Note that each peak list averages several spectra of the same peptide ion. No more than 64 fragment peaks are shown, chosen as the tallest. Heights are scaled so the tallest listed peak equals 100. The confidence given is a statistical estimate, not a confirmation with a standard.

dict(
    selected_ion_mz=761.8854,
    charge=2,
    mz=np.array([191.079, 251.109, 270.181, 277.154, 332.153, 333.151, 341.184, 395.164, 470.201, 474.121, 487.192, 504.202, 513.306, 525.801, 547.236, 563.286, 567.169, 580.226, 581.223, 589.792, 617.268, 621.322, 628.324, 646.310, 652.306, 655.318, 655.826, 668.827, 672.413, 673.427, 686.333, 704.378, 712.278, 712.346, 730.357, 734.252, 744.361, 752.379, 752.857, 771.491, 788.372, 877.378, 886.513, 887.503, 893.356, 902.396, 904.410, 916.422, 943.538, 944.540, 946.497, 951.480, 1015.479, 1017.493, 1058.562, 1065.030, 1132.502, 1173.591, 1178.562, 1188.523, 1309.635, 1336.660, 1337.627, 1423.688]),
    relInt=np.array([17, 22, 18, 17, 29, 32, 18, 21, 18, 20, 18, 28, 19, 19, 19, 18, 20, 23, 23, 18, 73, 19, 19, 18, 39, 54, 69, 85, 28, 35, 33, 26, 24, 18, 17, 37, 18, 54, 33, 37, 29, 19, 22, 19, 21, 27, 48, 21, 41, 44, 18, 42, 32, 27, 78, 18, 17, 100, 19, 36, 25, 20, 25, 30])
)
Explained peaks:
y6 672.413
y7 771.491
y8 886.513
y9 943.538
y10 1058.562
y11 1173.591
y12 1336.660
y12²⁺ 668.827
y13 1423.688
y13²⁺ 712.346
b5 580.226
b3-H2O 332.153
b7-H2O 734.252
y8 isotope 887.503
y9 isotope 944.540
Peptide matches:
* VSYDDGDVEVLALK	firm, 99%
Molecular formula: C67H107N15O25
Theoretical neutral mass: 1521.7563 Da
Cleavages seen: 8 of 13
Residues the ladder does not order: E9-K14

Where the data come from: Organism(s): Zea mays. Fragmentation technique: CID.